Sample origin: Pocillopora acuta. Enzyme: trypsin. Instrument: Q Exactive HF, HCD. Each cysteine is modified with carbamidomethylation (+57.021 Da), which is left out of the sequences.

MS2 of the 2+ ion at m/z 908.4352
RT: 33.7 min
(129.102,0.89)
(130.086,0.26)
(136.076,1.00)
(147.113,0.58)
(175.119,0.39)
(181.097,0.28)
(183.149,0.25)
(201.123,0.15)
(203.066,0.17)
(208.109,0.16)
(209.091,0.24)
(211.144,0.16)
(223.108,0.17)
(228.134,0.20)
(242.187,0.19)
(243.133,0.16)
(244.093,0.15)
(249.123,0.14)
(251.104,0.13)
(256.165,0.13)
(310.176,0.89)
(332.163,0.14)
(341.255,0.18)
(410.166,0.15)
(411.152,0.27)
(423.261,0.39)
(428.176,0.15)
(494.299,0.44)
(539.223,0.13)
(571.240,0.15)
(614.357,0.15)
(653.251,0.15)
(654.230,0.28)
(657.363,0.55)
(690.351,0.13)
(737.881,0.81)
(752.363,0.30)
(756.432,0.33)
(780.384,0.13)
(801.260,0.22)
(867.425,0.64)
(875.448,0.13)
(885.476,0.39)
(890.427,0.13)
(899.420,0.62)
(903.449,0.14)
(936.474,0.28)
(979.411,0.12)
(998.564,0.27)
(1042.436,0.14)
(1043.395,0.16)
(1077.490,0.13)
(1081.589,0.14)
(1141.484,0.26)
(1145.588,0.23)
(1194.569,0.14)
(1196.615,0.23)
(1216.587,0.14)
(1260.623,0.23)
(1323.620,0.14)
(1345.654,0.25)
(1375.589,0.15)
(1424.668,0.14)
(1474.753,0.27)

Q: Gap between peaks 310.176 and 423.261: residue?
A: Gap of 113.085 observed, consistent with residue mass 113.084 for leucine or isoleucine (L/I).

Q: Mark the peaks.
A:
- y1, 147.113
- y2, 310.176
- y3, 423.261
- y4, 494.299
- y5, 657.363
- y6, 756.432
- y7, 885.476
- y8, 998.564
- y9, 1145.588
- y10, 1260.623
- y12^2, 752.363
- b4, 428.176
- y1-18, 129.102
- y1-17, 130.086
- y9-64, 1081.589
- b2-18, 208.109
- b2-17, 209.091
- b4-18, 410.166
- b4-17, 411.152
- b6-18, 653.251
- b6-17, 654.230
- b9-17, 1043.395
- b10-18, 1141.484
- b12-18, 1375.589
- precursor-18^2, 899.420
- internal SD, 203.066
- internal LE, 243.133
- internal DQ, 244.093
- Imm-Y, 136.076

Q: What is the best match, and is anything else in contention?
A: QPSDQDM(ox)LEVYALYK
Estimated probability: 90%